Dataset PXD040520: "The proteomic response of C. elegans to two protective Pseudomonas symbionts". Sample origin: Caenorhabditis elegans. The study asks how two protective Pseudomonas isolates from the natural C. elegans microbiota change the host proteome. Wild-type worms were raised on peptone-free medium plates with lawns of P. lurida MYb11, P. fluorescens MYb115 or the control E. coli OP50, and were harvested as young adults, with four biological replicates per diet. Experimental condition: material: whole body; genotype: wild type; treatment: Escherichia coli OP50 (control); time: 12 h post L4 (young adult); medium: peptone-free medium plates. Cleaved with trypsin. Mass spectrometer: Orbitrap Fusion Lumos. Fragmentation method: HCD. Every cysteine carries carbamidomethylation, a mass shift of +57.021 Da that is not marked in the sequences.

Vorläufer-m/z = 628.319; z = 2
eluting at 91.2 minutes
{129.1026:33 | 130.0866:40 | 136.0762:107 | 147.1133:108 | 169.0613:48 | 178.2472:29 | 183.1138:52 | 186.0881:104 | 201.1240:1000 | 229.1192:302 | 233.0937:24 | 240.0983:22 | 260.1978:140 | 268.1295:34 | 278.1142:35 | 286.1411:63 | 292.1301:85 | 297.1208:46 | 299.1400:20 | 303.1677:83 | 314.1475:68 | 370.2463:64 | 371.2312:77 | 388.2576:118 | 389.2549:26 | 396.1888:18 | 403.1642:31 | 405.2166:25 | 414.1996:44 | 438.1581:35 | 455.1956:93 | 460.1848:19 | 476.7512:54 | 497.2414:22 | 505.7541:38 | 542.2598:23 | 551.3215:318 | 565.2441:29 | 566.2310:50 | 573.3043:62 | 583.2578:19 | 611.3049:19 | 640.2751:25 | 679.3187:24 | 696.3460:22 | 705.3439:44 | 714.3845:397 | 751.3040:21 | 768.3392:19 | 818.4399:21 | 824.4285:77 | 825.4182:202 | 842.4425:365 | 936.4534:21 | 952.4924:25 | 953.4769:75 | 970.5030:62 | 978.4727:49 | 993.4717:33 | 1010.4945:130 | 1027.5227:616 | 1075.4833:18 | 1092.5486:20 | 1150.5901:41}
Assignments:
y1 +K	147.1133
y2 +L	260.1978
y3 +Q	388.2576
y4 +Y	551.3215
y5 +Y	714.3845
y6 +Q	842.4425
y7 +Q	970.5030
y8 +G	1027.5227
b2 +DL	229.1192
b3 +G	286.1411
b4 +Q	414.1996
b5 +Q	542.2598
y1-H2O	129.1026
y1-NH3	130.0866
y3-H2O	370.2463
y3-NH3	371.2312
y6-NH3	825.4182
y7-NH3	953.4769
y8-NH3	1010.4945
y8-NH3++	505.7541
b3-H2O	268.1295
b4-H2O	396.1888
a2	201.1240
int. GQ	186.0881
int. QY	292.1301
int. GQQ	314.1475
int. YQL	405.2166
int. QYY	455.1956
imm Y	136.0762
Best hit: DLGQQYYQLK
Reliability: 99%
Elemental formula: C57H86N14O18 | Calculated monoisotopic mass: 1254.6245 Da | Explained intensity: 80% | From protein: Calponin-homology (CH) domain-containing protein (fln-1, U4PBJ9) | Position in protein: 1808-1817 | Protein's organism: Caenorhabditis elegans | Neutral mass: 1254.623 Da